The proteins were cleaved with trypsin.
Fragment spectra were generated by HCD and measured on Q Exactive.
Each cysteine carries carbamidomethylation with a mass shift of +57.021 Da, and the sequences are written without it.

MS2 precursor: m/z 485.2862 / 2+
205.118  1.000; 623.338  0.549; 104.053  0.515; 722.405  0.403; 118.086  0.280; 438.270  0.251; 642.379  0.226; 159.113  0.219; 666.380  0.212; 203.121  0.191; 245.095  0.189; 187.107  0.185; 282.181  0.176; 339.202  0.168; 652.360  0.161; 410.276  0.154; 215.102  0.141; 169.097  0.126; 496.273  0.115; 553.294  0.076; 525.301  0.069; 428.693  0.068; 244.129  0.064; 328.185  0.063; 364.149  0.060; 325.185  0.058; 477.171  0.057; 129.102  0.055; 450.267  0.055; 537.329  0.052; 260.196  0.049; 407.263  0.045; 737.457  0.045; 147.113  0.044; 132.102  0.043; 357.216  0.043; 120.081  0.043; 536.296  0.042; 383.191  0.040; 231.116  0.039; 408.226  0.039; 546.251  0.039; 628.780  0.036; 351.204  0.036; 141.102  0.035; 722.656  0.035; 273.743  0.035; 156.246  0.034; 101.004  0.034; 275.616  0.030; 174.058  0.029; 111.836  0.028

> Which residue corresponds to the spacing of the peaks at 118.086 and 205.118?
The gap equals 87.032 and corresponds to serine (S), which has a residue mass of 87.032.

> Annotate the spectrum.
205.118 = y2+, 118.086 = y1+, 438.270 = internal PALGV, 642.379 = y7+, 666.380 = b7+, 187.107 = a2+, 282.181 = internal IPA, 339.202 = internal PALG, 215.102 = b2+, 496.273 = b5+, 525.301 = internal PALGVS, 244.129 = internal GVS, 328.185 = b3+, 737.457 = y8-H2O+

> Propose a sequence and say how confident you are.
VDIPALGVSV (confidence 0.99)